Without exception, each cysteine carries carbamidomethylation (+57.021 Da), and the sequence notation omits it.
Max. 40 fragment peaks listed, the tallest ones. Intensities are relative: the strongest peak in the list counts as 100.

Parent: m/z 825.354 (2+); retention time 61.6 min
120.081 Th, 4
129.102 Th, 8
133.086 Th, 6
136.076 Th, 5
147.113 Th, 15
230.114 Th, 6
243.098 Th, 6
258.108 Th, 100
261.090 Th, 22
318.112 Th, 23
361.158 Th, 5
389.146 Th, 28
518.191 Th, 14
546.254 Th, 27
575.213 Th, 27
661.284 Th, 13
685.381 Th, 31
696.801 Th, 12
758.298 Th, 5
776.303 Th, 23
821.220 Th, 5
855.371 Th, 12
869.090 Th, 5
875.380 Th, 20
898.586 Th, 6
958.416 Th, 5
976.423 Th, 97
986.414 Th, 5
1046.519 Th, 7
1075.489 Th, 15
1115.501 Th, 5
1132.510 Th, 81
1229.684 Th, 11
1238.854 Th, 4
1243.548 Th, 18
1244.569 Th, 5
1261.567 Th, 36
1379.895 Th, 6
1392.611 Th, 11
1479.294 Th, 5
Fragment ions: 147.113 y1, 546.254 y4, 661.284 y5, 776.303 y6, 875.380 y7, 976.423 y8, 1075.489 y9, 1132.510 y10, 1261.567 y11, 1392.611 y12, 696.801 y12^2+, 258.108 b2, 389.146 b3, 518.191 b4, 575.213 b5, 129.102 y1-H2O, 758.298 y6-H2O, 958.416 y8-H2O, 1115.501 y10-NH3, 1243.548 y11-H2O, 230.114 a2, 361.158 a3, 261.090 internal-ME, 318.112 internal-MEG
Proposed peptides:
1. (carb)-DVMEGVTVDDHMMK (confidence 99%)
Share of listed intensity explained: 84%; Bonds covered: 10 of 13; Organism: Homo sapiens; Neutral mass: 1648.693 Da; Stretches of unproven order: D1-V2, H11-M13

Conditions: The origin of the sample is Homo sapiens. Conditions of this sample: strain: U2OS; treatment: hydroxyurea; time: 2 h; extract: His10-SUMO-2 conjugate purification (denaturing). Digestion: trypsin. Fragmentation technique: HCD.